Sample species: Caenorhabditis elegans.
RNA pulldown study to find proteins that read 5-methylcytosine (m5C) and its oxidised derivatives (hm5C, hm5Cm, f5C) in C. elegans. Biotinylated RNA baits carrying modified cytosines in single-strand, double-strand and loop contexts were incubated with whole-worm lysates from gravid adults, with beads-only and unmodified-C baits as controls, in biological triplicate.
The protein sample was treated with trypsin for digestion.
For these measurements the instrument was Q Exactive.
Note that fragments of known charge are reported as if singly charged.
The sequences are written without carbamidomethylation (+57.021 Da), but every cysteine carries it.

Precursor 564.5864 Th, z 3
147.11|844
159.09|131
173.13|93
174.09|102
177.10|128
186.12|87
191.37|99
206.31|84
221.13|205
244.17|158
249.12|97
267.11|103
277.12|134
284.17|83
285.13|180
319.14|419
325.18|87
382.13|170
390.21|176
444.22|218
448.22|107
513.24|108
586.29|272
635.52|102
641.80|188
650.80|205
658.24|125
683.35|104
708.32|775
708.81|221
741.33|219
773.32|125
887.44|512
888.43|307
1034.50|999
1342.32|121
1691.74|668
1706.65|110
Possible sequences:
- (+27.99)-TFDEHFPRGEWDK 55%
- T(+27.99)FDEHFPRGEWDK 35%
The doubt is over which residue is modified.
Protein match: Serine/threonine-protein phosphatase Pgam5, mitochondrial (pgam-5, Q09422); Protein positions: 46-58; Protein's organism: Caenorhabditis elegans; Precursor neutral mass: 1690.737 Da
Annotation, taking the likeliest candidate:
y1	147.11
y3	448.22
y7	887.44
y7++	444.22
y8	1034.50
y9++	586.29
y10++	650.80
y11++	708.32
b2	277.12
b5	658.24
b12++	773.32
y10-H2O++	641.80
a2	249.12
parent	1691.74
int. EH	267.11
int. HF	285.13
int. DEH	382.13
int. PRGEWD	741.33
imm(W)	159.09